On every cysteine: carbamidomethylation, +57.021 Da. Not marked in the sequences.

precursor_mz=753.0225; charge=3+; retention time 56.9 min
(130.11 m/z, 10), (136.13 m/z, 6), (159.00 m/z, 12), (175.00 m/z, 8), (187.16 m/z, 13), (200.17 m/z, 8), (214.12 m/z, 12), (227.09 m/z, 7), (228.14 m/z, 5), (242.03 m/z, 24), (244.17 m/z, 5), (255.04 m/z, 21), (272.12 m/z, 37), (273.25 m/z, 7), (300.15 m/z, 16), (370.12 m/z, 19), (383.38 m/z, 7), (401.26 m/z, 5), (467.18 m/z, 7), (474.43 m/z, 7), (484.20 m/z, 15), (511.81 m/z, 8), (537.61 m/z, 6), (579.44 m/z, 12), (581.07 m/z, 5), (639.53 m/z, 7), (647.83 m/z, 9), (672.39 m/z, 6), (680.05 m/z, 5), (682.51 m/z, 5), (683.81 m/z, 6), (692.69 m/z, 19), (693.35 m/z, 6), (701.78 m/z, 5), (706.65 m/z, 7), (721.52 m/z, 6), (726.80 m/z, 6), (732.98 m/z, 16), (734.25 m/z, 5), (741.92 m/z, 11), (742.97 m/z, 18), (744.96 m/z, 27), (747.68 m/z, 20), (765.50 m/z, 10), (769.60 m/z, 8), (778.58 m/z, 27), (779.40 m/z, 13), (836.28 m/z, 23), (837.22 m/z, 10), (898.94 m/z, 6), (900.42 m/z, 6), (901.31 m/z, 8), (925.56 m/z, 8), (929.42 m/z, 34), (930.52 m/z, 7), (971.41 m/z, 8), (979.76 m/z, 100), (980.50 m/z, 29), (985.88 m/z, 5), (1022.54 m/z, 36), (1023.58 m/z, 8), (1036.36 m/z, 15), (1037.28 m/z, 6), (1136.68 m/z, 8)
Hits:
1. WLTGEDATPENYDTAVYRR | 0.99
Chemical formula: C99H145N27O34
Calculated monoisotopic mass: 2256.0447 Da
Mass error: +0.4 ppm
Share of listed intensity explained: 42%
Bonds covered: 12 of 18
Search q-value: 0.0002
Order not fixed by the main ion series: N11-D13, T14-R18
Peak assignments: y1 at 175.00, y6 at 765.50, y9²⁺ at 579.44, y11²⁺ at 692.69, y12²⁺ at 742.97, y13²⁺ at 778.58, y14²⁺ at 836.28, y15²⁺ at 900.42, y16²⁺ at 929.42, y17²⁺ at 979.76, y18²⁺ at 1036.36, b2 at 300.15, b3 at 401.26, b9 at 971.41, a2 at 272.12, immonium Y at 136.13, immonium W at 159.00

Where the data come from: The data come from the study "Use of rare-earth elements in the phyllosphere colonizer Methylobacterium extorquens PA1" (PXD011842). organism=Methylorubrum extorquens PA1. The sample: strain: PA1; material: bacterial cells; setting: in planta (Arabidopsis thaliana phyllosphere). Proteins were proteolysed with trypsin. Fragmentation: HCD; instrument: Orbitrap Fusion. Fragment tolerance: 0.5 m/z.